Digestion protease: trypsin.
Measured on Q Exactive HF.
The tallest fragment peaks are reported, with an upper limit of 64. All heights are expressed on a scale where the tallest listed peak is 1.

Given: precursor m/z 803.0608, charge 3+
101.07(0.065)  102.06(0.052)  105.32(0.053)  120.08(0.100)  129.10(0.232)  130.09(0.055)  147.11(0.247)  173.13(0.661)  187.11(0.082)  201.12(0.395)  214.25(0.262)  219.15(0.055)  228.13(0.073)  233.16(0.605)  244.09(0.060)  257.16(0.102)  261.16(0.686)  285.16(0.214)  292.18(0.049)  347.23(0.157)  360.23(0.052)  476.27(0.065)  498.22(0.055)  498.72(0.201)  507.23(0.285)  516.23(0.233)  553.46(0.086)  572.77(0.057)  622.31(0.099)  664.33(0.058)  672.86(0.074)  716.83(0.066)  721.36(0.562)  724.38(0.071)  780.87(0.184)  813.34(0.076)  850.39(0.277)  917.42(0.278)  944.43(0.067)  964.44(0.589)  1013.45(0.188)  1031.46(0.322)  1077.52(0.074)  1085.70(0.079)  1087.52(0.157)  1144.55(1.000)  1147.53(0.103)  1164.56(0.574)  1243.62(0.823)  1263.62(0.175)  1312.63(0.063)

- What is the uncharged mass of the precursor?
  2406.161 Da, from (m/z − 1.00728) × 3.

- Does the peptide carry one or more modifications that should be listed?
  Nope.

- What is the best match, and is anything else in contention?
  #1 SLDKENQESLVSLNEGGMETVK (99%)

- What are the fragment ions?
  {"imm Q": 101.07, "imm E": 102.06, "y1-H2O": 129.10, "y1-NH3": 130.09, "y1": 147.11, "a2": 173.13, "int VS": 187.11, "b2": 201.12, "int LN": 228.13, "int EN": 244.09, "y3": 347.23, "y4": 476.27, "b9-H2O^2": 507.23, "b9^2": 516.23, "b10^2": 572.77, "b11^2": 622.31, "y6": 664.33, "y7": 721.36, "y8": 850.39, "b8": 944.43, "y9": 964.44, "b9-H2O": 1013.45, "b9": 1031.46, "y10": 1077.52, "b10": 1144.55, "y11-NH3": 1147.53, "y11": 1164.56, "b11": 1243.62, "y12": 1263.62, "b12-H2O": 1312.63}

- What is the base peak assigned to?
  The m/z 1144.55 peak is b10, meaning the first 10 residues (SLDKENQESL), charge 1+.